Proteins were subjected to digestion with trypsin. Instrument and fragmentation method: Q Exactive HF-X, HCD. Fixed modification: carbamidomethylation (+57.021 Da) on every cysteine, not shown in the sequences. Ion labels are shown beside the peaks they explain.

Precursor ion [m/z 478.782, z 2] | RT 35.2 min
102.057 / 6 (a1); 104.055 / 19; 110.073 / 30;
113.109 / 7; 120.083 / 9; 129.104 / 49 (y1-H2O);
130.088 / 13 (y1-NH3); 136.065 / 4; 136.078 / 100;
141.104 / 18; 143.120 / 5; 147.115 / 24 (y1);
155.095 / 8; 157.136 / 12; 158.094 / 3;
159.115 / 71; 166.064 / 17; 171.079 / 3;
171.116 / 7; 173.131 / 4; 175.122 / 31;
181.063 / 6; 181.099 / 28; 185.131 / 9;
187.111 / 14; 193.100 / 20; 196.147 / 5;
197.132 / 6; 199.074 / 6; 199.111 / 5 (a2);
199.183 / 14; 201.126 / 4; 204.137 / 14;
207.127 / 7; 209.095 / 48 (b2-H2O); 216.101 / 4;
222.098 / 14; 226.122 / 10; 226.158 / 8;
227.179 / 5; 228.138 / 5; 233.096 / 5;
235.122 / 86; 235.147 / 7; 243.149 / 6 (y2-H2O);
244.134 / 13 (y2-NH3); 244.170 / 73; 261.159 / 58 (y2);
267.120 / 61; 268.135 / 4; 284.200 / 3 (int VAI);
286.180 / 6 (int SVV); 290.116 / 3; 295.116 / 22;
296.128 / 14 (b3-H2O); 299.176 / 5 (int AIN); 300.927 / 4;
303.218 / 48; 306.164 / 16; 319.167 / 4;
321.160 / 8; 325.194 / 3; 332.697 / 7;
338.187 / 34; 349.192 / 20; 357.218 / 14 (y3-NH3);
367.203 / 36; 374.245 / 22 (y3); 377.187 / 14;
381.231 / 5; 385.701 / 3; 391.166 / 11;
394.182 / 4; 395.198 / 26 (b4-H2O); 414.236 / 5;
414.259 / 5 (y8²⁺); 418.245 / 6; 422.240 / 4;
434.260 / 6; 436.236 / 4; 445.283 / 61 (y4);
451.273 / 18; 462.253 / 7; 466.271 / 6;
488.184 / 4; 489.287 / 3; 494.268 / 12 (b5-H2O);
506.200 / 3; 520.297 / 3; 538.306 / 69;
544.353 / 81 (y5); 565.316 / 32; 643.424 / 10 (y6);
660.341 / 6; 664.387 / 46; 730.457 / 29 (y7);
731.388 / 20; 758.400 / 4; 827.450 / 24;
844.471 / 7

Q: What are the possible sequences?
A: EPSVVAINK
Confidence in the match: 0.99
Likely co-fragmented peptide: MYVFDKR, charge 2, m/z 479.75; its peaks: y1 175.122, b2 295.116, y2 303.218, b3 394.182, y3 418.245, y4 565.316, y5 664.387, y6 827.450